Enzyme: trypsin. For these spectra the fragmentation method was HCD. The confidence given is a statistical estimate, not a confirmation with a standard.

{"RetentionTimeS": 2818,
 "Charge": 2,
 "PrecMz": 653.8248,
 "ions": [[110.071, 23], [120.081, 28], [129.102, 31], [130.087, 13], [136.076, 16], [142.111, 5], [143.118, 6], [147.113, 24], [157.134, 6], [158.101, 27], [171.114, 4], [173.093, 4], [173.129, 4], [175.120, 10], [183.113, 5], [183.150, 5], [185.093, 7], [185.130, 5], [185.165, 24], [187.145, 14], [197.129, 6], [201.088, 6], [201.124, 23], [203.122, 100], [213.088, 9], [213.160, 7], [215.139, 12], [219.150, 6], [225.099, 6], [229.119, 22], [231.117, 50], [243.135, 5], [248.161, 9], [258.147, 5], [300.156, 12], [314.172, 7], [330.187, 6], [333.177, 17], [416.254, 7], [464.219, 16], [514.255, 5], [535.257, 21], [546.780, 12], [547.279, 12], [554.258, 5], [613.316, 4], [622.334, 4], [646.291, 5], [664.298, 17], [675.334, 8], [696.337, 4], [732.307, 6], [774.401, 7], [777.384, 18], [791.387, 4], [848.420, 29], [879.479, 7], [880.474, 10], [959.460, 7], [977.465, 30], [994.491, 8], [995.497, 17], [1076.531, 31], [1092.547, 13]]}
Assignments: {"y1 +K": 147.11, "y3 +GE": 333.18, "y4 +M": 464.22, "y5 +A": 535.26, "y6 +E": 664.30, "y7 +L": 777.38, "y8 +A": 848.42, "y9 +E": 977.47, "y10 +V": 1076.53, "b2 +MV": 231.12, "b3 +V": 330.19, "y1-H2O": 129.10, "y1-NH3": 130.09, "y2-H2O": 258.15, "y6-H2O": 646.29, "y9-H2O": 959.46, "a2": 203.12, "int. AL-CO": 157.13, "int. EA-CO": 173.09, "int. AL": 185.13, "int. EA": 201.09, "int. VE-CO": 201.12, "int. LE-CO": 215.14, "int. VE": 229.12, "int. LE": 243.14, "int. VEA": 300.16, "int. EAL": 314.17}
Potential peptides: {"MVVEALEAMGEK": "99%"}
Elemental formula: C55H95N13O19S2
Precursor mass error: +3.2 ppm
Matched intensity: 60%
Cleavages seen: 9 of 11
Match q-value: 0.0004
Precursor neutral mass: 1305.635 Da